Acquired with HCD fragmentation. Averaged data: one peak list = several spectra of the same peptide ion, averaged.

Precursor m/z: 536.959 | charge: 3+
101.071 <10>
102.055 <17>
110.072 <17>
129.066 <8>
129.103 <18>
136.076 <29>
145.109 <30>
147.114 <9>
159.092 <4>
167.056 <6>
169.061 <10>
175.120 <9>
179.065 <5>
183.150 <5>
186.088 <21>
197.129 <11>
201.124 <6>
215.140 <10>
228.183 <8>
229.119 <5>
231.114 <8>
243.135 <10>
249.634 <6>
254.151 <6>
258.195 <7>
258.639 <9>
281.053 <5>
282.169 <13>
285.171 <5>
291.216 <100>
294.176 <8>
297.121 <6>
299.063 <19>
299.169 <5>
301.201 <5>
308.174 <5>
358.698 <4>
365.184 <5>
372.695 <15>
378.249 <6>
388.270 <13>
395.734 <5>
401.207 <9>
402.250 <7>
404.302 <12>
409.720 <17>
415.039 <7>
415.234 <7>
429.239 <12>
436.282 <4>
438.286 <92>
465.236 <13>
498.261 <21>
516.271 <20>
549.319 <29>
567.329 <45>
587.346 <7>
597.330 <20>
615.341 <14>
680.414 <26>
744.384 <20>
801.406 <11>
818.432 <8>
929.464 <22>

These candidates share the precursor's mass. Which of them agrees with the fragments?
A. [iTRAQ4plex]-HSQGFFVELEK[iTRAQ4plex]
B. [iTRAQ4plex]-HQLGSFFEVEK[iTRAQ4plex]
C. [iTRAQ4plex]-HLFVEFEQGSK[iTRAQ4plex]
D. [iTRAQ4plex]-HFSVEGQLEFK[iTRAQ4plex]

D, [iTRAQ4plex]-HFSVEGQLEFK[iTRAQ4plex]. b and y ions matched: 2 for A, 2 for B, 3 for C and 16 for D.

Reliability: 0.99
Peak assignments: 291.216 = y1 +K[iTRAQ4plex]; 438.286 = y2 +F; 567.329 = y3 +E; 680.414 = y4 +L; 282.169 = b1 +[iTRAQ4plex]-H; 429.239 = b2 +F; 516.271 = b3 +S; 258.639 = b3^2; 615.341 = b4 +V; 308.174 = b4^2; 744.384 = b5 +E; 372.695 = b5^2; 801.406 = b6 +G; 401.207 = b6^2; 929.464 = b7 +Q; 465.236 = b7^2; 549.319 = y3-H2O; 395.734 = y5-H2O^2; 498.261 = b3-H2O; 249.634 = b3-H2O^2; 597.330 = b4-H2O; 299.169 = b4-H2O^2; 587.346 = a4; 186.088 = internal GQ; 201.124 = internal VE-CO; 215.140 = internal LE-CO; 229.119 = internal VE; 243.135 = internal LE; 101.071 = Imm-Q; 102.055 = Imm-E; 110.072 = Imm-H; 145.109 = cleaved tag